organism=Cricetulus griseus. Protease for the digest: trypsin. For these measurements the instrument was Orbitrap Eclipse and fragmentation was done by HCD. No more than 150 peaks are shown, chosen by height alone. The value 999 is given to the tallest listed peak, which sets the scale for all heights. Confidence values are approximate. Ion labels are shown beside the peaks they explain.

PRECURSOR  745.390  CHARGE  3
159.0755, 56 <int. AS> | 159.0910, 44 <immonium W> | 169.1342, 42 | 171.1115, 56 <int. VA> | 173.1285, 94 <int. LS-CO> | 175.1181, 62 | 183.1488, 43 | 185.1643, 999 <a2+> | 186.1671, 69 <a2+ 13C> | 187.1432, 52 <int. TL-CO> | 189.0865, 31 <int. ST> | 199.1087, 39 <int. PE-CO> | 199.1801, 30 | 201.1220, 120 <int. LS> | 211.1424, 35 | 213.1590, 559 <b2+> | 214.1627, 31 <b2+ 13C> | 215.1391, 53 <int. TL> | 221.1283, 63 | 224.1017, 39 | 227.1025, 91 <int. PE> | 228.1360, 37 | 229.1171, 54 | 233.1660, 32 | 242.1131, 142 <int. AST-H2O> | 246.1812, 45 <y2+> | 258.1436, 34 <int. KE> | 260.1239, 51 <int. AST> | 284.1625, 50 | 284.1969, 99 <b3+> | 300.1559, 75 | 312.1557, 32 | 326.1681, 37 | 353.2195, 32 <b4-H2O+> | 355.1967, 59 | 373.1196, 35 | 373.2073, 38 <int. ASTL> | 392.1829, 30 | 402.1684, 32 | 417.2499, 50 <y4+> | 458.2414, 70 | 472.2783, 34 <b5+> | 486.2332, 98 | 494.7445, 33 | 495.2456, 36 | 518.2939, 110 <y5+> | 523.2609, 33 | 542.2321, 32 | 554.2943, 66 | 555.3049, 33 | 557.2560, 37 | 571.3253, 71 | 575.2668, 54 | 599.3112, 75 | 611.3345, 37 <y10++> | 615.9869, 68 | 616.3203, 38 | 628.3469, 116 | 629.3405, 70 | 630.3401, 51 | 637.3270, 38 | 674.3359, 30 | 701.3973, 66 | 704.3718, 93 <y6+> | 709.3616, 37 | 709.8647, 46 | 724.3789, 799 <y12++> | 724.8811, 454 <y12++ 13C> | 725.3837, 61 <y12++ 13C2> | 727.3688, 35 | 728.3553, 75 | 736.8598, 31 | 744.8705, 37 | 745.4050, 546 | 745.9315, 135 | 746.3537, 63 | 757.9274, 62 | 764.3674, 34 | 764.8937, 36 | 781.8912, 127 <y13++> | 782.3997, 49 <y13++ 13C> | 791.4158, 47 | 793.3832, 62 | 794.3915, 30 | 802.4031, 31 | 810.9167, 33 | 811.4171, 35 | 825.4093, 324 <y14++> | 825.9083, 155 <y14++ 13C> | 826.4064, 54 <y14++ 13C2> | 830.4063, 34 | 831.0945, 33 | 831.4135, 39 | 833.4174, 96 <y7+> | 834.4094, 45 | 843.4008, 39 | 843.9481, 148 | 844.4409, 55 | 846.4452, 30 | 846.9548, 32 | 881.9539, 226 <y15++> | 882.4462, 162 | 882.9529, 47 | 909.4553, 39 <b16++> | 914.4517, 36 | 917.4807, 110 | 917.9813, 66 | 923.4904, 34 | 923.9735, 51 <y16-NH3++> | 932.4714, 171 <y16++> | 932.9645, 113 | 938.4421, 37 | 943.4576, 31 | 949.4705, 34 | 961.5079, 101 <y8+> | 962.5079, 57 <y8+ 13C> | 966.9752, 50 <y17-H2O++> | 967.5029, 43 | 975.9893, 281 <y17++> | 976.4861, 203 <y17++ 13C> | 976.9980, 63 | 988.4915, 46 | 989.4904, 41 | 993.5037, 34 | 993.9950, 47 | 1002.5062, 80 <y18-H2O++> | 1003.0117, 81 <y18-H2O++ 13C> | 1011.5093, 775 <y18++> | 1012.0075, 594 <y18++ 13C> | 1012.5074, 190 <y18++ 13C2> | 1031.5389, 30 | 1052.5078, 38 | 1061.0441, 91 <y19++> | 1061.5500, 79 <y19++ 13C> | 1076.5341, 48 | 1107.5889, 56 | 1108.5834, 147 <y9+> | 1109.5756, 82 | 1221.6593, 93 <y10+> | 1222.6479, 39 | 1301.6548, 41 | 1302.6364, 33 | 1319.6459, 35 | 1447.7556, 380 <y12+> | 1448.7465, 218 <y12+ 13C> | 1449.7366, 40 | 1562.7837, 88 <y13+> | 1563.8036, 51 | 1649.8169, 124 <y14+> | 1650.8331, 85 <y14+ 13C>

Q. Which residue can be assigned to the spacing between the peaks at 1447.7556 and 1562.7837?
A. Gap 115.0281: aspartate (D), residue mass 115.0269.

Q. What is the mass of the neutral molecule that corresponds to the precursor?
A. By the relation M = (m/z − 1.00728) × 3, M is 2233.148 Da.

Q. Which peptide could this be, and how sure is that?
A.
  IVASTLSDPELFKEWTGNVK (99%)